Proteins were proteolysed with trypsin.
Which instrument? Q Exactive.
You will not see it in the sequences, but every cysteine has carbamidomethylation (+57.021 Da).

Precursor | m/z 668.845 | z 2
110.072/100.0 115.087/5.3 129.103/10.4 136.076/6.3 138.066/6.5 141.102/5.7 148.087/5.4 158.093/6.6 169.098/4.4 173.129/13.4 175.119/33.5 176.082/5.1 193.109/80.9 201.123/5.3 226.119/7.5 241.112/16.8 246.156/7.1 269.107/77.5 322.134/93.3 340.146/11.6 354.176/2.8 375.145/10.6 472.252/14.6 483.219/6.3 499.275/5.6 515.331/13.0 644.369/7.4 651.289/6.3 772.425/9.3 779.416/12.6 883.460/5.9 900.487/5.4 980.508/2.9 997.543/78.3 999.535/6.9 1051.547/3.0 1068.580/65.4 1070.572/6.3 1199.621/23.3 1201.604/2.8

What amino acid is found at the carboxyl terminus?
R, arginine.

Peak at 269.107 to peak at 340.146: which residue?
The two peaks differ by 71.039; this matches alanine (A), residue mass 71.037.

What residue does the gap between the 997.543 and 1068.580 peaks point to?
The two peaks differ by 71.037; this matches alanine (A), residue mass 71.037.

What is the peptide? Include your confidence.
HMAPQQELNIR
Confidence: almost certain, 99%
Other possibilities: none

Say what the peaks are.
110.07 -> H immonium, 141.10 -> AP-CO internal, 158.09 -> y1-NH3, 169.10 -> AP internal, 175.12 -> y1, 226.12 -> PQ internal, 241.11 -> a2, 269.11 -> b2, 322.13 -> b3-H2O, 340.15 -> b3, 354.18 -> PQQ internal, 483.22 -> PQQE internal, 499.28 -> y8++, 515.33 -> y4, 644.37 -> y5, 772.43 -> y6, 883.46 -> y7-NH3, 900.49 -> y7, 980.51 -> y8-NH3, 997.54 -> y8, 1051.55 -> y9-NH3, 1068.58 -> y9, 1199.62 -> y10